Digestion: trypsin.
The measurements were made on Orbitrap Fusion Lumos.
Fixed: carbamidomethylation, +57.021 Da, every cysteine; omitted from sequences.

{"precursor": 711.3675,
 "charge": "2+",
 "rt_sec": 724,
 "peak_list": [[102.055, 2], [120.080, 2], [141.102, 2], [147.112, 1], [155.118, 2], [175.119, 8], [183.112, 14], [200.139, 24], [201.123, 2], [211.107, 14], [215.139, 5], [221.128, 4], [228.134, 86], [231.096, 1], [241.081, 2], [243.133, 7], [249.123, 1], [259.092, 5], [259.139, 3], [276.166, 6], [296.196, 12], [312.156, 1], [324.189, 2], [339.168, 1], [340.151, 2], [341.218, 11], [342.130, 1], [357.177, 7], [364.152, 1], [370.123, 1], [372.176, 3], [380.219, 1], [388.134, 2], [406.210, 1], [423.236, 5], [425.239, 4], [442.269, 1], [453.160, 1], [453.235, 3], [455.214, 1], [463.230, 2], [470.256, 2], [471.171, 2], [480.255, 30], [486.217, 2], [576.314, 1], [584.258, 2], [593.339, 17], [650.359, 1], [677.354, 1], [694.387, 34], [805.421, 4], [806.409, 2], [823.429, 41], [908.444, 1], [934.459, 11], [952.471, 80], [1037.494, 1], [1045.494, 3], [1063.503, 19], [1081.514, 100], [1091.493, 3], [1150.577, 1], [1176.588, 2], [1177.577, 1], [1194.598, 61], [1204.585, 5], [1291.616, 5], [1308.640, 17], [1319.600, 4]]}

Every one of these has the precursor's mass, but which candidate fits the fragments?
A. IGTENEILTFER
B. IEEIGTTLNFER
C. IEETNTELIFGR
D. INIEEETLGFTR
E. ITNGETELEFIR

D, namely INIEEETLGFTR.

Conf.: 99%
Annotated peaks: Imm-E = 102.06, Imm-F = 120.08, y1 = 175.12, a2 = 200.14, b2-NH3 = 211.11, internal TL = 215.14, internal FT-CO = 221.13, b2 = 228.13, internal ET = 231.10, internal EE-H2O = 241.08, internal IE = 243.13, internal FT = 249.12, internal EE = 259.09, y2-NH3 = 259.14, y2 = 276.17, b3-NH3 = 324.19, internal NIE-H2O = 339.17, b3 = 341.22, internal NIE = 357.18, internal EEE-H2O = 370.12, internal IEE = 372.18, internal EEE = 388.13, y3-NH3 = 406.21, y3 = 423.24, a4 = 442.27, b4-NH3 = 453.24, y4-NH3 = 463.23, b4 = 470.26, y4 = 480.26, internal NIEE = 486.22, y5-NH3 = 576.31, y5 = 593.34, y6-NH3 = 677.35, y6 = 694.39, y7-H2O = 805.42, y7-NH3 = 806.41, y7 = 823.43, y8-H2O = 934.46, y8 = 952.47, y9-H2O = 1063.50, y9 = 1081.51, y10-H2O = 1176.59, y10-NH3 = 1177.58, y10 = 1194.60, y11-NH3 = 1291.62, y11 = 1308.64